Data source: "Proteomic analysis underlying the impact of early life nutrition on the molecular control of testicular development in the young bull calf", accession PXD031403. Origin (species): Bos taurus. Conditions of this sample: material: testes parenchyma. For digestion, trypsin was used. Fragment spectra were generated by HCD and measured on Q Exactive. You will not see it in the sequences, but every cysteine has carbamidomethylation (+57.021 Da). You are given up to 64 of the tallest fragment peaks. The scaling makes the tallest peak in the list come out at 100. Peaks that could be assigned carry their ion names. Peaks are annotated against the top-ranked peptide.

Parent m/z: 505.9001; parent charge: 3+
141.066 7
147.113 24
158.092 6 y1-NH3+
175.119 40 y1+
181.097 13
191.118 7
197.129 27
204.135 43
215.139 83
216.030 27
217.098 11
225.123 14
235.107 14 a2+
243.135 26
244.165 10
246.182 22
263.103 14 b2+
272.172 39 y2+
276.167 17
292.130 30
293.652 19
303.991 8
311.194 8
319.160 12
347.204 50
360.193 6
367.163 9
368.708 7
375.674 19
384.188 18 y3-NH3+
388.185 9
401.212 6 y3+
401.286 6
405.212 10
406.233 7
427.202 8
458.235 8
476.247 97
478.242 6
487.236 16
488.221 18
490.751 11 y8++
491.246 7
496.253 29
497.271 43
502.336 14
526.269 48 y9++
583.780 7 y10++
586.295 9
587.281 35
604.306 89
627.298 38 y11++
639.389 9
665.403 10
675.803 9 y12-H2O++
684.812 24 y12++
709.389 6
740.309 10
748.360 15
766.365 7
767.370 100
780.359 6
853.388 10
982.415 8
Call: FDSDAPNPRDEPR, 99%
Elemental formula: C63H94N20O24 | Calculated monoisotopic mass: 1514.6750 Da | Error: +2.3 ppm | Intensity explained: 20% | Cleavages seen: 8 of 12 | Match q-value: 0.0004
Likely co-fragmented peptide: ELYQEATR, 2+, precursor 505.25. Ions: 243.135 [b2+]; 276.167 [y2+]; 347.204 [y3+]; 476.247 [y4+]; 604.306 [y5+]; 767.370 [y6+]